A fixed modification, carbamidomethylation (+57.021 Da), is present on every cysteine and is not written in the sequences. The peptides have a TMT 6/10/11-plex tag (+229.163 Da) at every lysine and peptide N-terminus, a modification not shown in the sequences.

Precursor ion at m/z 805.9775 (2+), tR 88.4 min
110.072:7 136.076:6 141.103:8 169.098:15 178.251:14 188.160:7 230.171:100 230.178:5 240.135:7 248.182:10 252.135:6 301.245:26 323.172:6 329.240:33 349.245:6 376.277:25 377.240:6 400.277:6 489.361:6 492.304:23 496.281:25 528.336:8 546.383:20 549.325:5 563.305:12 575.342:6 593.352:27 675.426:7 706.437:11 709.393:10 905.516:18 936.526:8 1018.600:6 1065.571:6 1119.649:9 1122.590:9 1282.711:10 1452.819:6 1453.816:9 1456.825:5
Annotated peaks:
376.277,y1
489.361,y2
546.383,y3
675.426,y4
905.516,y6
1018.600,y7
1119.649,y8
1282.711,y9
329.240,b1
492.304,b2
593.352,b3
706.437,b4
936.526,b6
1065.571,b7
1122.590,b8
575.342,b3-18
301.245,a1
136.076,immonium Y
230.171,intact tag
Match: VYTITEEGLK
Assignment confidence: 0.99
PTMs: only the fixed ones; Calculated monoisotopic mass: 1609.9333 Da; Precursor mass error: +4.5 ppm; Matched intensity: 66%; Bond coverage: 8 of 9; From protein: Transcriptional regulator, PadR-like family (Dhaf_0838, B8FX15); Protein positions: 68-77; Species: Desulfitobacterium hafniense; Precursor neutral mass: 1609.940 Da; Order not shown by the fragments: T5-E6

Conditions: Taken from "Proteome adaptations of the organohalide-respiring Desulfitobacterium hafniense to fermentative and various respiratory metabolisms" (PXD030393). The origin of the sample is Desulfitobacterium hafniense DCB-2. Sample conditions: strain: DCB-2; material: cells; extract: OFF-Gel peptide fraction; fraction: 02. The sample was digested using trypsin. Acquisition: HCD on Orbitrap Fusion Lumos.